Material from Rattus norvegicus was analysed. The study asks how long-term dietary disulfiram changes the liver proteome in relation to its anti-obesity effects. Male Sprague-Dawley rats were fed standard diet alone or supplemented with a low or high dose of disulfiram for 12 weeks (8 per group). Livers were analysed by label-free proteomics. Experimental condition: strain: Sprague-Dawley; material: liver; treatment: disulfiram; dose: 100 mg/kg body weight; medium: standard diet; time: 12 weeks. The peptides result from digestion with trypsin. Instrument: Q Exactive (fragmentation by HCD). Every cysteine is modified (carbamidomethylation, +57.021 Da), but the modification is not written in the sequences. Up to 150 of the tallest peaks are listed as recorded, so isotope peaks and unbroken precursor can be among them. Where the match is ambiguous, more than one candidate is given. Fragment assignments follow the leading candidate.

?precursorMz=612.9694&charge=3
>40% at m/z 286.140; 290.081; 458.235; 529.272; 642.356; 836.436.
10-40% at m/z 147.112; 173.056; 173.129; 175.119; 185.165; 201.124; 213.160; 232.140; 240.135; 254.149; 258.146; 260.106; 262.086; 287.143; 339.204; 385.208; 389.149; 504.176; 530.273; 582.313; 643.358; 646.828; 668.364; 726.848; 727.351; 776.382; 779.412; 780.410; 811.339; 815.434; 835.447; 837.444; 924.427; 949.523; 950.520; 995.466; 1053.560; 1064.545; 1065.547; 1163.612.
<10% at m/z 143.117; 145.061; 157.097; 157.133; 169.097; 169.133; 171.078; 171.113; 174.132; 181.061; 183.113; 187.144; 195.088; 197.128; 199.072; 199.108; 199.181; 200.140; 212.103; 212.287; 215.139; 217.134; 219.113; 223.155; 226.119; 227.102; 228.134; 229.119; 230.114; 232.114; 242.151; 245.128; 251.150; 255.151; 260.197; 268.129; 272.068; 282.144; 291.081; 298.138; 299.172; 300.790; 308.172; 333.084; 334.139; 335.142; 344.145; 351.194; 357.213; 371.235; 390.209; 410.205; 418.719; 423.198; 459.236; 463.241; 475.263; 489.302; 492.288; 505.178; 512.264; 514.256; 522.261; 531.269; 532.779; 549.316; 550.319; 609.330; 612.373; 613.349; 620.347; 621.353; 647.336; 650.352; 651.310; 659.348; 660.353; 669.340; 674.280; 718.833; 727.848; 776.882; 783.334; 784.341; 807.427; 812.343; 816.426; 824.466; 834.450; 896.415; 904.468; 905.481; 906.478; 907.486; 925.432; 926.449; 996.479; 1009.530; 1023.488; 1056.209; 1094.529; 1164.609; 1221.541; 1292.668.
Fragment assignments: 175.119 y1 | 232.140 y2 | 458.235 y4 | 529.272 y5 | 642.356 y6 | 779.412 y7 | 390.209 y7^2 | 836.436 y8 | 418.719 y8^2 | 949.523 y9 | 475.263 y9^2 | 1064.545 y10 | 532.779 y10^2 | 1163.612 y11 | 582.313 y11^2 | 1292.668 y12 | 646.828 y12^2 | 726.848 y13^2 | 776.382 y14^2 | 173.056 b2 | 286.140 b3 | 385.208 b4 | 674.280 b6 | 410.205 y8-17^2 | 268.129 b3-18 | 145.061 a2 | 258.146 a3 | 357.213 a4 | 169.097 internal AP | 185.165 internal LV-28 | 195.088 internal GH | 199.108 internal PE-28 | 201.124 internal DL-28 | 213.160 internal LV | 223.155 internal HL-28 | 227.102 internal PE | 229.119 internal DL | 251.150 internal HL | 260.106 internal VC | 262.086 internal CE-28 | 272.068 internal CE-18 | 290.081 internal CE | 298.138 internal APE | 308.172 internal LGH | 344.145 internal EVD | 389.149 internal VCE | 423.198 internal DLGH | 504.176 internal CEVD | 287.143 b3 iso1 | 291.081 internal CE iso1 | 459.236 y4 iso1 | 505.178 internal CEVD iso1 | 530.273 y5 iso1 | 643.358 y6 iso1 | 647.336 y12^2 iso1 | 727.351 y13^2 iso1 | 727.848 y13^2 iso2 | 776.882 y14^2 iso1 | 780.410 y7 iso1 | 837.444 y8 iso1 | 950.520 y9 iso1 | 1065.547 y10 iso1 | 1164.609 y11 iso1
Shortlist:
1) GDLVCEVDLGHLAPEGR [0.99]
Formula: C77H125N23O27S | Monoisotopic mass: 1835.8836 Da | Precursor mass error: +1.5 ppm | Bonds covered: 14 of 16 | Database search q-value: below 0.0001 | Protein: 15-oxoprostaglandin 13-reductase (Ptgr3, D4A264) | Location: 326-342 | Taxon: Rattus norvegicus | Residues the ladder does not order: G1-D2, P14-E15
Another precursor seems to contribute: AVFADVAFVQR (2+, m/z 611.83): 171.113 b2 | 549.316 y4 | 620.347 y5 | 834.450 y7 | 905.481 y8